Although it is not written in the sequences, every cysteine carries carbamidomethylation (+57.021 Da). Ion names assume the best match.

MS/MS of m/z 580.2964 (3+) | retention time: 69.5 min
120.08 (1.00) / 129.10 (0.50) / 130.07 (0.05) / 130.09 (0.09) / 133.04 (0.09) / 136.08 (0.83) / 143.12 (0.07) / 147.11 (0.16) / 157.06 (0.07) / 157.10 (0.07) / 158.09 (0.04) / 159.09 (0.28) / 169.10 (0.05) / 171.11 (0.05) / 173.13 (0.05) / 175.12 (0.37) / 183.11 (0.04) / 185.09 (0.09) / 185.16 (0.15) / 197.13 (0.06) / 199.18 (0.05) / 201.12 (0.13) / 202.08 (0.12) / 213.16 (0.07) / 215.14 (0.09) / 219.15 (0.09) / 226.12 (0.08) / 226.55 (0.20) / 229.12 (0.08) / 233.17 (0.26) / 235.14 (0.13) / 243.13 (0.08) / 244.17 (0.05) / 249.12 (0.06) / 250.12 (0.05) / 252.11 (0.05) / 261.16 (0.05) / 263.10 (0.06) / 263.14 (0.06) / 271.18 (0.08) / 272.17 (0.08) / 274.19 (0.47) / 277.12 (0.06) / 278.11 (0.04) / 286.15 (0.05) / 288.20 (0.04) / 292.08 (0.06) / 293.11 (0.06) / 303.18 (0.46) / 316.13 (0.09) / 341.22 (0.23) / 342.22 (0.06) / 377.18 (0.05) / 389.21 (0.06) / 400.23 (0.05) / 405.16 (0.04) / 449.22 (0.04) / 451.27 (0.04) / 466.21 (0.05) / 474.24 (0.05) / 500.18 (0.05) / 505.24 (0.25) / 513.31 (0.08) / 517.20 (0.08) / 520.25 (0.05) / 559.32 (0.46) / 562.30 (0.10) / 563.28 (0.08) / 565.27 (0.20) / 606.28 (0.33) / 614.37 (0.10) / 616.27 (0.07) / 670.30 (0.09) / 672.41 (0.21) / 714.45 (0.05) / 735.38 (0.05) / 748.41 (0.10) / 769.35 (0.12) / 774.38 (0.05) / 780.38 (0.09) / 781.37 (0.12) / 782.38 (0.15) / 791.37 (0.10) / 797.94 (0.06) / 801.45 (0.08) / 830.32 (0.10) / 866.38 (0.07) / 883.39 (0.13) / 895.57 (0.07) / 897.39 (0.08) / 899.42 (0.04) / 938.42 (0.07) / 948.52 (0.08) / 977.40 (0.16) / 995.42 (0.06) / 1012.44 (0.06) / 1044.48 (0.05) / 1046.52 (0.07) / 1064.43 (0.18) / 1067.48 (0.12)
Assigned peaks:
m/z 120.08: Imm-F
m/z 158.09: y1-NH3
m/z 175.12: y1
m/z 226.12: b4(2+)
m/z 274.19: y2
m/z 389.21: y3
m/z 466.21: internal-DVHN
m/z 559.32: y5
m/z 565.27: b5
m/z 672.41: y6
m/z 791.37: b7
m/z 801.45: y7
m/z 948.52: y8
m/z 1067.48: b9
Peptide call: VDVHNPEFEIGIDVR (confidence 99%)
Modified residues: none
Calculated mass: 1737.8686 Da
Error: -0.7 ppm
Matched intensity: 26%
Source protein: Probable tRNA sulfurtransferase (thiI, H9UAT2)
Species: Fervidobacterium pennivorans
Neutral mass: 1737.867 Da
Order not shown by the fragments: V1-H4, P6-E7, G11-I12

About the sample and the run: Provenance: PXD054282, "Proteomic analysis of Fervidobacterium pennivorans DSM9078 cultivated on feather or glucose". The sample derives from Fervidobacterium pennivorans DSM 9078. Sample conditions: strain: DSM 9078; genome: CP003260. Enzyme used for proteolysis: trypsin. Mass spectrometer: Orbitrap Exploris 480.